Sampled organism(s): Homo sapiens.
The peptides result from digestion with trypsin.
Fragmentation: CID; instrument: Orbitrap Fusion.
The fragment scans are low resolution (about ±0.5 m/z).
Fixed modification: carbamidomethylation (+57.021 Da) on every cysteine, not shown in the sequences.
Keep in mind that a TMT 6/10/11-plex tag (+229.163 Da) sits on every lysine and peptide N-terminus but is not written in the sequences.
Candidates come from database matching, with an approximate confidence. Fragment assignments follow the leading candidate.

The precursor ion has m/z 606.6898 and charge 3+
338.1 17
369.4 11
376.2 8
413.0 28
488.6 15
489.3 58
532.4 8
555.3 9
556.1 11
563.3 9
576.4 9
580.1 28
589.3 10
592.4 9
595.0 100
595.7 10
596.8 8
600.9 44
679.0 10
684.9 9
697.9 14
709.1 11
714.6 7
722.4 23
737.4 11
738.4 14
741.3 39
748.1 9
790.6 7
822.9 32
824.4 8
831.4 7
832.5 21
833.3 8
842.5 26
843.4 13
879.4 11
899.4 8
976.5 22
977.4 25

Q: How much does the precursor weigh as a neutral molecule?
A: It comes to 1817.048 Da, via (m/z − 1.00728) × 3.

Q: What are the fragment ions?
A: 338.1 (y2) | 488.6 (y8++) | 532.4 (y9++) | 555.3 (b3 or b9++) | 580.1 (y4) | 600.9 (p-H2O+++) | 709.1 (y5) | 737.4 (b5-H2O) | 741.3 (b12++) | 822.9 (b13++) | 824.4 (b6-H2O) | 842.5 (b6) | 843.4 (b6 13C) | 879.4 (y7) | 976.5 (y8)

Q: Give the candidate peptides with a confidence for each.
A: VLLLSSPGLEELYR (0.99)

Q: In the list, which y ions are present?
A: y2, y4, y5, y7, y8 and y9.

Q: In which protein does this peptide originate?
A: Cell cycle and apoptosis regulator protein 2 (CCAR2, Q8N163), residues 310 to 323.

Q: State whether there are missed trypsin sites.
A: Zero missed sites.

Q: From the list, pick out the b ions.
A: b6, b12 and b13.